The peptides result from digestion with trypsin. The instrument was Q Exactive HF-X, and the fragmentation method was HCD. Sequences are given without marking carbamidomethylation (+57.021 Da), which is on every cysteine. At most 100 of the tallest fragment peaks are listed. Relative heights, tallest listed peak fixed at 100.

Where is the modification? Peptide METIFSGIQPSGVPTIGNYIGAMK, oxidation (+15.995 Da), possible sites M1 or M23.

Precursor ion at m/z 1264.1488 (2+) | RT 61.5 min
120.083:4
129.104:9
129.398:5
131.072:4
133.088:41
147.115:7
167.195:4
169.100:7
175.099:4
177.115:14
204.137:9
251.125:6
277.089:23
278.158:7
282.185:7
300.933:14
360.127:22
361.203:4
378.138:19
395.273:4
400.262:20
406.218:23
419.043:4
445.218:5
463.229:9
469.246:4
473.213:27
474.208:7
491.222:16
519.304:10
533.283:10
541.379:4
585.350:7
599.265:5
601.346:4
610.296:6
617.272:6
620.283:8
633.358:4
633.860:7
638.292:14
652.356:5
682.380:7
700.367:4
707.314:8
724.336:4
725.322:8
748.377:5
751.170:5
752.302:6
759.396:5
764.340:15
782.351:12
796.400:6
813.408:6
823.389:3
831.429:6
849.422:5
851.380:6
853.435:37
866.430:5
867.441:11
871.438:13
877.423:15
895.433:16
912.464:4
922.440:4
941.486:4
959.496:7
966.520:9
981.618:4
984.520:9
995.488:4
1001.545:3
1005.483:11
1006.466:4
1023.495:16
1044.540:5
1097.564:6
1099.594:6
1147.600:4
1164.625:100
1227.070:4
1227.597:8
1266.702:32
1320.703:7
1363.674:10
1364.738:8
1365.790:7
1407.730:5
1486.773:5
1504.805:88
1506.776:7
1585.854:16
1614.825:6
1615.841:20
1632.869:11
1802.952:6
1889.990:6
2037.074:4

When tested against y8 at 853.435, y11 at 1164.625 and y15 at 1504.805, the placement at M1 holds and the placement at M23 does not. Modified at M1: M[Oxidation]ETIFSGIQPSGVPTIGNYIGAMK.

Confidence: 99%
Peak assignments: y1 147.115, y2 278.158, y4 406.218, y5 519.304, y8 853.435, y9 966.520, y11 1164.625, y13 1320.703, y14 1407.730, y15 1504.805, y16 1632.869, y18 1802.952, y19 1889.990, y20 2037.074, b2 277.089, b3 378.138, b4 491.222, b5 638.292, b6 725.322, b7 782.351, b8 895.433, b9 1023.495, b13 1363.674, y1-H2O 129.104, y11-NH3 1147.600, y13-NH3++ 652.356, y15-H2O 1486.773, y16-NH3 1615.841, b3-H2O 360.127, b4-H2O 473.213, b5-H2O 620.283, b6-H2O 707.314, b7-H2O 764.340, b8-H2O 877.423, b9-CH4SO 959.496, b9-H2O 1005.483, b9-NH3 1006.466, a4 463.229, a5 610.296, a8 867.441, imm(F) 120.083